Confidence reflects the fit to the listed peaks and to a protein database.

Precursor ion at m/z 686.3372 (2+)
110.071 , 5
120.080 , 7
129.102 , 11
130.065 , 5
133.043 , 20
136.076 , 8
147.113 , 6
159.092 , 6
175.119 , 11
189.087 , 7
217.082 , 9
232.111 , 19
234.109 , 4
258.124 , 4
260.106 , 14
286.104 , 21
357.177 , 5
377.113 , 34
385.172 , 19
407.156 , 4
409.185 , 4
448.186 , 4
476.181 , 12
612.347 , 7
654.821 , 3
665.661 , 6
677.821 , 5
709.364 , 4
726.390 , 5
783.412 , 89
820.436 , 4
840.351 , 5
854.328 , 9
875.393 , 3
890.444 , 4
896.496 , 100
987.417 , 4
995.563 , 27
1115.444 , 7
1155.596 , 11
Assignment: SEC[Carbamidomethyl]VIGD[Dehydrated]NNIIR (prob. 0.90)
Calculated monoisotopic mass: 1370.6612 Da | Error: -1.0 ppm | Explained intensity: 71% | Neutral mass: 1370.660 Da | Residues the ladder does not order: S1-E2, D7-I11
Identified fragments: 896.496: y8+; 783.412: y7+; 377.113: b3+; 995.563: y9+; 133.043: imm(C(cam)); 232.111: int. C[Carbamidomethyl]V-CO; 260.106: int. C[Carbamidomethyl]V; 476.181: b4+; 1155.596: y10+; 175.119: y1+; 217.082: b2+; 189.087: a2+; 612.347: y5-NH3+; 726.390: y6+; 677.821: precursor-NH3++; 709.364: y6-NH3+; 448.186: a4+

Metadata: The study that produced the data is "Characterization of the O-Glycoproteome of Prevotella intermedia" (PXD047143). In terms of species, the sample is from Prevotella intermedia ATCC 25611 = DSM 20706. Sample conditions: strain: ATCC 25611. Digestion protease: trypsin. Mass spectrometer used: Orbitrap Fusion Lumos.